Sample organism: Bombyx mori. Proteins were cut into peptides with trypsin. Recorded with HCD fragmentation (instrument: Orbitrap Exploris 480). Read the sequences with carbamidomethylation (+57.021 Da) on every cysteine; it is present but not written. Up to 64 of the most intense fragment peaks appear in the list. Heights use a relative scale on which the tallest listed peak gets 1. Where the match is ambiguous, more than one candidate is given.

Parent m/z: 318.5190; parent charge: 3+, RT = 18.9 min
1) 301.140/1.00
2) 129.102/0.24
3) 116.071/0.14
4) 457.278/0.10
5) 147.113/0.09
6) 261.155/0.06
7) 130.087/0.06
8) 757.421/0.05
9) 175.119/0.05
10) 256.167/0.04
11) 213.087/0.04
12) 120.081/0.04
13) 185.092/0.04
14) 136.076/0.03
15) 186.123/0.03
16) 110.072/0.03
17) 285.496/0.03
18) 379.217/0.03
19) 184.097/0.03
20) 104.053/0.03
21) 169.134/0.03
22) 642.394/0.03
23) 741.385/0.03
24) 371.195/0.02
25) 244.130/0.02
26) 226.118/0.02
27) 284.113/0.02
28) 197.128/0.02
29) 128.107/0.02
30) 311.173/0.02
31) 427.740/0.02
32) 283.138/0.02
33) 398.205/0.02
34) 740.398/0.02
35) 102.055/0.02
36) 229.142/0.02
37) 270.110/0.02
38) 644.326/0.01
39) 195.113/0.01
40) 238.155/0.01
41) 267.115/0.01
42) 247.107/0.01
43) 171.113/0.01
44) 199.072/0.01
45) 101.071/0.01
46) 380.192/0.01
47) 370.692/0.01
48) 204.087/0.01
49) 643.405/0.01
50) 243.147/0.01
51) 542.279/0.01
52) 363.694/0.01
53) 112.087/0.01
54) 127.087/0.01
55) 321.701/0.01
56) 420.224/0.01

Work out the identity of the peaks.
y1+ +K 147.113, y2+ +N 261.155, y4+ +PV 457.278, y4++ 229.142, y6+ +GK 642.394, y6++ 321.701, y7+ +D 757.421, y7++ 379.217, y8++ +P 427.740, y8+++ 285.496, b2+ +VP 197.128, y1-H2O+ 129.102, y1-NH3+ 130.087, y2-H2O+ 243.147, y2-NH3+ 244.130, y7-NH3+ 740.398, a2+ 169.134, int PDG 270.110, int PVN 311.173, int PDGK 398.205

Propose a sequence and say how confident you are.
1. VPDGKPVNK 99%